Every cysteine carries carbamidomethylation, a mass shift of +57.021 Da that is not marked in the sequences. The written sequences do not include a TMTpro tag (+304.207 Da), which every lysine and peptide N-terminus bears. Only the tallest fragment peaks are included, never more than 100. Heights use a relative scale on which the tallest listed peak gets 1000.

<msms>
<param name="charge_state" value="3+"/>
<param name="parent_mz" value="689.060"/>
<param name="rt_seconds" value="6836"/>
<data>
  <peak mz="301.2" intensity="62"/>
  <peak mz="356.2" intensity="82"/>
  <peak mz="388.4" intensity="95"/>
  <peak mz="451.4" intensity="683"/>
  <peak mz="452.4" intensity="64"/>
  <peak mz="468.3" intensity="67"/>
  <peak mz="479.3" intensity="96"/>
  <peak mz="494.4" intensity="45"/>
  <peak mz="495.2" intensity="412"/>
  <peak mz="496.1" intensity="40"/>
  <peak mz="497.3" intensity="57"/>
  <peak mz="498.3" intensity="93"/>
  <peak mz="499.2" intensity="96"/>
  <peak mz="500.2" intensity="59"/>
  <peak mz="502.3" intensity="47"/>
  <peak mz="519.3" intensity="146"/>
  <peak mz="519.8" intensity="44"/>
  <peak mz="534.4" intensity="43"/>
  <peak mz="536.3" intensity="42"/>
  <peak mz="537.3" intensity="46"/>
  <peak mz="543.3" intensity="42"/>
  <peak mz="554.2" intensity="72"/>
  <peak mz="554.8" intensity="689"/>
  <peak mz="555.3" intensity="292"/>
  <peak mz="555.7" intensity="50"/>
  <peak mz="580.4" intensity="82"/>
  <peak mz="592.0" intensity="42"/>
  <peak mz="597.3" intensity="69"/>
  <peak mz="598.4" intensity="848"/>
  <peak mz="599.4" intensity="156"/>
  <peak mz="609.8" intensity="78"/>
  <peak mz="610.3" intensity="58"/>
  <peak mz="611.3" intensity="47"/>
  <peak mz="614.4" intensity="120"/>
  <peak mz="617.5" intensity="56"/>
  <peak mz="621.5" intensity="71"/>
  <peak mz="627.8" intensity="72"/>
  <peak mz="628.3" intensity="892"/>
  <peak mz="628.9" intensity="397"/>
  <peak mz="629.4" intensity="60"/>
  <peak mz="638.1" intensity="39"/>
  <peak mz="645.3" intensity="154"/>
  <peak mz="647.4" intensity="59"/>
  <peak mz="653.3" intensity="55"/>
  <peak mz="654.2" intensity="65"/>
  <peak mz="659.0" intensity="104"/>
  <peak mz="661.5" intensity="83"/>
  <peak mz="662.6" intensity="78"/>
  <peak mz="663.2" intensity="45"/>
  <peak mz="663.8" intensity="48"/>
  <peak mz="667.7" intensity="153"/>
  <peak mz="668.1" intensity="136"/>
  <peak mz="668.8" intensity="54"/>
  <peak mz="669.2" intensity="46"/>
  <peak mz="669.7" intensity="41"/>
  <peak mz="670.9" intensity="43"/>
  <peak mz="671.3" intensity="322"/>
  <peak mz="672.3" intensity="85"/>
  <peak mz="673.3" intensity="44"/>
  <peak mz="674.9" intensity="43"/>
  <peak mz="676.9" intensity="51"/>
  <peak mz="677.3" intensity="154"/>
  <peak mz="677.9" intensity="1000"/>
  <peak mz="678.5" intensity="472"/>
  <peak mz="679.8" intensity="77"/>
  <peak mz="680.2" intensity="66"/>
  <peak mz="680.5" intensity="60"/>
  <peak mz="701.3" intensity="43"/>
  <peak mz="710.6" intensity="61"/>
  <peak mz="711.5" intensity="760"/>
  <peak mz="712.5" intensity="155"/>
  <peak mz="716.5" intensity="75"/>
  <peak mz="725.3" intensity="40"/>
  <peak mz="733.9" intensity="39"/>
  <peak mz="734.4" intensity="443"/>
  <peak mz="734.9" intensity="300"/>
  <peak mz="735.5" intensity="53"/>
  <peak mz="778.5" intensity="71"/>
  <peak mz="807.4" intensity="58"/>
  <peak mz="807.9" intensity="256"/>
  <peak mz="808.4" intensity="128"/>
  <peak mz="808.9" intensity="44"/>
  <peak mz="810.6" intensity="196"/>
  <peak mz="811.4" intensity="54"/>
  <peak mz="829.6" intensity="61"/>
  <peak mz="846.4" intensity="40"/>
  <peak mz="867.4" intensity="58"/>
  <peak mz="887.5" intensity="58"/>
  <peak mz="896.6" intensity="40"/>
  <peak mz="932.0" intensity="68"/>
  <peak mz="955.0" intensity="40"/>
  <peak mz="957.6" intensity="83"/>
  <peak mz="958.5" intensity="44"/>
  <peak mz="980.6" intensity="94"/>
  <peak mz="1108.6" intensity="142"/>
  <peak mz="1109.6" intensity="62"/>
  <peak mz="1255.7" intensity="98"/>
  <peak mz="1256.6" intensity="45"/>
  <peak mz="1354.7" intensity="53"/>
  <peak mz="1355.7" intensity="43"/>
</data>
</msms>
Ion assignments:
356.2 → y3++
451.4 → y1
452.4 → y1 13C
468.3 → b1
479.3 → y5++
519.3 → b7++
537.3 → b2-H2O
554.8 → b8++
555.3 → b2
580.4 → y2-H2O
598.4 → y2
599.4 → y2 13C
628.3 → b9++
677.9 → b10++
711.5 → y3
712.5 → y3 13C
734.4 → b11++
807.9 → b12++
810.6 → y4
811.4 → y4 13C
867.4 → b5
957.6 → y5
958.5 → y5 13C
980.6 → b6
1108.6 → b8
1109.6 → b8 13C
1255.7 → b9
1256.6 → b9 13C
1354.7 → b10
1355.7 → b10 13C
Putative IDs:
- YSPSQIGAFVLM(ox)K (99%)
Mods: oxidation on M12 | Share of listed intensity explained: 56% | Bonds covered: 10 of 12 | Source protein: Stress-70 protein, mitochondrial (HSPA9, P38646) | Location: 161-173 | Neutral mass: 2064.158 Da | Specificity: one end was not made by the enzyme | Order not fixed by the main ion series: P3-Q5

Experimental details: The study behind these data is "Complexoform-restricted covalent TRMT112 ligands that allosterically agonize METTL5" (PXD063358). The sample was prepared from Homo sapiens. Sample details: strain: Ramos; material: cells; extract: streptavidin enrichment of probe-labelled proteins (protein-directed ABPP); method: TMT multiplex, MS3, Orbitrap; multiplexed conditions: DMSO or competitors FWG-1A, FWG-1B, FWG-2A, FWG-2B (50 µM, 3 h) followed by alkyne probes FWG-3A, FWG-3B, FWG-4A, FWG-4B (10 µM, 1 h); fraction: 01. Proteins were digested with trypsin. The method of fragmentation was CID. MS2 resolution: low (0.5 m/z tolerance).